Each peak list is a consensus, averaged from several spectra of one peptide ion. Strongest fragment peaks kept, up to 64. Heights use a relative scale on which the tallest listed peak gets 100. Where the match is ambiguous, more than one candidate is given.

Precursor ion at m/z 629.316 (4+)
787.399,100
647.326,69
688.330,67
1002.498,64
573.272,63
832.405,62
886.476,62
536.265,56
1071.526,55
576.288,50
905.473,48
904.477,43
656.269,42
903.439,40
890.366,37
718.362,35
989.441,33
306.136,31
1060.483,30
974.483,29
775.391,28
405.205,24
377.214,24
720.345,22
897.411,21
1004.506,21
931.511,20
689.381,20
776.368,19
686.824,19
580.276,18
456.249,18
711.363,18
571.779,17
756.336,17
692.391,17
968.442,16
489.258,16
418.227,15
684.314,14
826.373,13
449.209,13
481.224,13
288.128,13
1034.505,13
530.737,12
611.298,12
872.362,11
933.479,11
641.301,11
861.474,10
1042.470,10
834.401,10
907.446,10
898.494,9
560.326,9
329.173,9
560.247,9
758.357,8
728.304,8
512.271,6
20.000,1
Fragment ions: y4 = 418.227, y5 = 489.258, y6 = 576.288, y7 = 647.326, y8 = 718.362, y9 = 775.391, y10 = 832.405, y11 = 903.439, y12 = 974.483, y13 = 1071.526, y13++ = 536.265, y14++ = 571.779, b3 = 306.136, b4 = 405.205, b10 = 890.366, b11 = 989.441, b12 = 1060.483, y3-H2O = 329.173, y9-NH3 = 758.357, b3-H2O = 288.128, b10-H2O = 872.362, b12-H2O = 1042.470, a4 = 377.214
Proposed sequence: FASVPC(+57.02)GGGGVAVAAAAPAAGGAASAAEAK, 0.99
Chemical formula: C107H172N32O36S
Calculated monoisotopic mass: 2513.2333 Da
Explained intensity: 43%
Cleavages seen: 16 of 29

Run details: The specimen is from Zea mays. Fragmentation method: CID.